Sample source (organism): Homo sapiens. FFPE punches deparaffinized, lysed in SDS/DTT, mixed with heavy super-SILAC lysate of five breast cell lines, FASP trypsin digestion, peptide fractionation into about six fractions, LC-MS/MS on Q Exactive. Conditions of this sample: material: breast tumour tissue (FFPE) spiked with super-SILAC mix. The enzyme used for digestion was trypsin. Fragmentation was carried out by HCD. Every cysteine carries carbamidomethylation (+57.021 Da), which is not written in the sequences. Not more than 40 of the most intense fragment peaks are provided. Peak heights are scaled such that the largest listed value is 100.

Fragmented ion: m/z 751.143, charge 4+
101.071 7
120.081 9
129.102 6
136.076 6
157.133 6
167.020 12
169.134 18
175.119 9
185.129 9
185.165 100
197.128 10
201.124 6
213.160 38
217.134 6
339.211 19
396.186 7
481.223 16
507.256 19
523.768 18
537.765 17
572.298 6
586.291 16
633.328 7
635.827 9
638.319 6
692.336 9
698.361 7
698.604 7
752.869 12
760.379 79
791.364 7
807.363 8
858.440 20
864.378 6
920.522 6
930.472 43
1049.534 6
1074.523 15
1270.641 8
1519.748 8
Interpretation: VIPSQEHLN(deam)GPLPVPFTNGEIQKENSR (prob. 0.90)
PTMs: deamidation on N9 | Elemental formula: C132H209N37O43 | Calculated monoisotopic mass: 3000.5305 Da | Matched intensity: 62% | From protein: Na(+)/H(+) exchange regulatory cofactor NHE-RF1 (NHERF1, O14745) | Position in protein: 244-270 | Stretches of unproven order: V1-I2, P3-L8, N9-L12, P13-V14, P15-F16, T17-Q22, K23-S26
Annotation:
101.071 7 imm Q
120.081 9 imm F
129.102 6 unknown
136.076 6 unknown
157.133 6 unknown
167.020 12 unknown
169.134 18 int. PV-CO
175.119 9 y1
185.129 9 unknown
185.165 100 a2
197.128 10 int. PV
201.124 6 unknown
213.160 38 b2
217.134 6 unknown
339.211 19 unknown
396.186 7 unknown
481.223 16 unknown
507.256 19 y13 3+
523.768 18 unknown
537.765 17 unknown
572.298 6 unknown
586.291 16 unknown
633.328 7 y5
635.827 9 unknown
638.319 6 y11 2+
692.336 9 int. PSQEHL
698.361 7 unknown
698.604 7 unknown
752.869 12 unknown
760.379 79 y13 2+
791.364 7 unknown
807.363 8 unknown
858.440 20 y15 2+
864.378 6 unknown
920.522 6 unknown
930.472 43 y25 3+
1049.534 6 y19 2+
1074.523 15 unknown
1270.641 8 unknown
1519.748 8 y13